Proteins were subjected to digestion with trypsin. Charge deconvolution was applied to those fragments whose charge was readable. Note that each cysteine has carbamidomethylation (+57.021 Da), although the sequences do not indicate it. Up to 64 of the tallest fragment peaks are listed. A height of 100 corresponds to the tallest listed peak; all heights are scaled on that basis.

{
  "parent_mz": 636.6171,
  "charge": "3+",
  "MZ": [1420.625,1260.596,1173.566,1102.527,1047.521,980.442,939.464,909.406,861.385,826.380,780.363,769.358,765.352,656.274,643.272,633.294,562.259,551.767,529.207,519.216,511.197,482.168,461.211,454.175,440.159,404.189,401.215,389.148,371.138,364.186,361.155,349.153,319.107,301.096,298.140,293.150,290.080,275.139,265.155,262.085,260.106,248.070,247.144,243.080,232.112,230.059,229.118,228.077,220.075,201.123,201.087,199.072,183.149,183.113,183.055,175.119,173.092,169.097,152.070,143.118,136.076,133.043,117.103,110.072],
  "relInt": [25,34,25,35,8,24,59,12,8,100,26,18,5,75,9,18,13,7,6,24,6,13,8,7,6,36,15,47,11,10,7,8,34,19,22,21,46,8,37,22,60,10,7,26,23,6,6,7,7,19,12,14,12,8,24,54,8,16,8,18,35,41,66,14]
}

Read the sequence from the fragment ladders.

Given a precursor m/z of 636.6171 and a charge of 3+, the neutral mass equals 1906.829 Da.

Stepping through the y ions from the C-terminus, beginning from water plus a proton (19.018):
y1 175.119: +156.101 = R
y3 404.189: +229.070 = a gap (could be D + N, in either order)
y4 519.216: +115.027 = D
y5 656.274: +137.058 = H
y6 769.358: +113.084 = L/I
y7 826.380: +57.022 = G
y8 939.464: +113.084 = L/I
y9 1102.527: +163.063 = Y
y10 1173.566: +71.039 = A
y11 1260.596: +87.030 = S
y12 1420.625: +160.029 = C(+57.02)
Spacing between the final y ion and MH+: 487.21 = a stretch that the mass alone does not identify

b series | from N-terminus | start H+ (1.007):
b2 260.106: +259.099 = a gap (could be C(+57.02) + V, or M + Q, in either order)
b3 389.148: +129.042 = E

Between the cleavages of b 389.148 and y 1420.625, by the precursor mass: 99.07 = V

Putting the steps together: {259.099}EVCSAYLGLHD{229.070}R. This is not a full sequence. L = Leu or Ile.

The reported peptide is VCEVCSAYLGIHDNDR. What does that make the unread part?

259.099 = VC(cam) (calculated 259.099)
229.070 = ND (calculated 229.070)
Whole peptide: calculated 1906.830 Da, measured 1906.829.

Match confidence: secure
Peaks accounted for:
175.119  y1
404.189  y3
519.216  y4
656.274  y5
769.358  y6
826.380  y7
939.464  y8
1102.527  y9
551.767  y9++
1173.566  y10
1260.596  y11
1420.625  y12
260.106  b2
389.148  b3
371.138  b3-H2O
232.112  a2
361.155  a3
201.123  internal EV-CO
220.075  internal CS-CO
229.118  internal EV
230.059  internal CS-H2O
248.070  internal CS
262.085  internal CE-CO
290.080  internal CE
301.096  internal CSA-H2O
319.107  internal CSA
482.168  internal CSAY
110.072  Imm-H
133.043  Imm-C(cam)
136.076  Imm-Y